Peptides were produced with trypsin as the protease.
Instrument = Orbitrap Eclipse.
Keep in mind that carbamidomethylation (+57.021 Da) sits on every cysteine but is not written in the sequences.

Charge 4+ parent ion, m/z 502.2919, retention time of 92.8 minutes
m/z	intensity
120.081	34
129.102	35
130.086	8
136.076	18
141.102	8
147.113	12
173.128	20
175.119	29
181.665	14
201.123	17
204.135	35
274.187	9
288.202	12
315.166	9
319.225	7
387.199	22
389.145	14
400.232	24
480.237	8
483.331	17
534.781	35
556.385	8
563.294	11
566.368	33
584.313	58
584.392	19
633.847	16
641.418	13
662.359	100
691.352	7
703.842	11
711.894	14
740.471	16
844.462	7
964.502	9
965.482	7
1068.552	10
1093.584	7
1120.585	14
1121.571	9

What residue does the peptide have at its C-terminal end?
K, lysine.

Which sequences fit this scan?
KLGALTVGVVTRPFSFEGK [confident]

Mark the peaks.
120.081 is immonium F, 129.102 is y1-H2O, 130.086 is y1-NH3, 141.102 is b3-H2O(2+), 147.113 is y1, 173.128 is internal TV-CO, 201.123 is internal TV, 204.135 is y2, 315.166 is y3-H2O, 483.331 is b5, 534.781 is y9(2+), 566.368 is b6-H2O, 584.313 is y10(2+), 633.847 is y11(2+), 662.359 is y12(2+), 711.894 is y13(2+), 740.471 is b8, 1068.552 is y9